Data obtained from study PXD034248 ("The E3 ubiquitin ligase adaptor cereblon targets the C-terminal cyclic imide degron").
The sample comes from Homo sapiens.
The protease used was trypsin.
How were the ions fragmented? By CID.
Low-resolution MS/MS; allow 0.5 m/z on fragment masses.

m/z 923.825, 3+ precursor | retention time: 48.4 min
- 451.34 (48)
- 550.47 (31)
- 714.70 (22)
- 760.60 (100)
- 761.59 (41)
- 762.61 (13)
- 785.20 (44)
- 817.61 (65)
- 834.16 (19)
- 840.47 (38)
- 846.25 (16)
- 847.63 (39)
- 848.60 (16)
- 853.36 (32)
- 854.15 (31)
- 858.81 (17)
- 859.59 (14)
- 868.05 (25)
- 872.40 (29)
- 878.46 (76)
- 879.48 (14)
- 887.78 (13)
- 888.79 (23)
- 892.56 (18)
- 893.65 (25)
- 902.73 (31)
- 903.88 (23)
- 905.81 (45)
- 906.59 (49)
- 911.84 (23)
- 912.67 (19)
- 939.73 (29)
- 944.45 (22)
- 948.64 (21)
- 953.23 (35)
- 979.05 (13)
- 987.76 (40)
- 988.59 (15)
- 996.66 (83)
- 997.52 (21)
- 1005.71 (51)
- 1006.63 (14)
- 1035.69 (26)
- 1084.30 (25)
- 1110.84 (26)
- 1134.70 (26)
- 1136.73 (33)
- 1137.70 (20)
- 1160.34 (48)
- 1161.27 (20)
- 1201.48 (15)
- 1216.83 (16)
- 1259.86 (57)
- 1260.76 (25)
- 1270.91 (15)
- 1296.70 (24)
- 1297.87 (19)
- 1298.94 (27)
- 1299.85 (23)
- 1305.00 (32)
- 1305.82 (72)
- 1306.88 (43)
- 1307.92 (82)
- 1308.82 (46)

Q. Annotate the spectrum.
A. 451.34 y1, 550.47 y2, 760.60 y4, 761.59 y4+i, 785.20 y9^2, 817.61 b11^2, 840.47 y17^3, 847.63 y5, 848.60 y5+i, 868.05 b12^2, 878.46 y18^3, 939.73 y12^2, 948.64 y6, 1005.71 b15^2, 1035.69 y7, 1084.30 y14^2, 1110.84 b17^2, 1134.70 y15^2, 1136.73 y8, 1137.70 y8+i, 1160.34 b18^2, 1201.48 b10, 1259.86 y17^2

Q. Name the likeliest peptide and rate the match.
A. HNSYTC[Carbamidomethyl]EATHK[TMTpro]TSTSPIVK[TMTpro]
P(correct): 0.99